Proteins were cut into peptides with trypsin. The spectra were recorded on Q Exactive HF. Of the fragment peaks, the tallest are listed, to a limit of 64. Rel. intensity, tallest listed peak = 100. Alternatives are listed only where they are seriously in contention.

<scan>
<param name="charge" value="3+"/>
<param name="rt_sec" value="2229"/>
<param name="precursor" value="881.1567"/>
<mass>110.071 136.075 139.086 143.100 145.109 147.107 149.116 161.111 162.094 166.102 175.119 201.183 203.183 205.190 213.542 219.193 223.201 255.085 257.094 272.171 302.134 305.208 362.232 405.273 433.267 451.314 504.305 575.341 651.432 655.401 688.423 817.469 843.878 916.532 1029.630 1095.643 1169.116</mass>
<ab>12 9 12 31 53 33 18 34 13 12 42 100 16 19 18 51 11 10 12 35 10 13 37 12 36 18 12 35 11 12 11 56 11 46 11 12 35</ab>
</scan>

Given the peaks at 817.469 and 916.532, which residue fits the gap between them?
Gap 99.063: valine (V), residue mass 99.068.

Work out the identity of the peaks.
175.119 -> y1+, 272.171 -> y2+, 655.401 -> y5+, 1095.643 -> y10+, 362.232 -> b1+, 433.267 -> b2+, 504.305 -> b3+, 575.341 -> b4+, 688.423 -> b5+, 817.469 -> b6+, 916.532 -> b7+, 1029.630 -> b8+, 405.273 -> a2+, 302.134 -> internal-ETA

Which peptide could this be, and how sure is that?
(+304.21)-GAAALEVISETAEQAAAVQVRPR
Confidence: almost certain, 99%

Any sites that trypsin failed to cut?
Missed sites: 0.

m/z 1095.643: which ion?
Ion: y10+. m/z: 1095.643. Corresponds to the last 10 residues (QAAAVQVRPR), charge 1+.

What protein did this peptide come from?
Solute carrier family 30 member 1a (A0A3Q1FKN7), residues 452 to 474.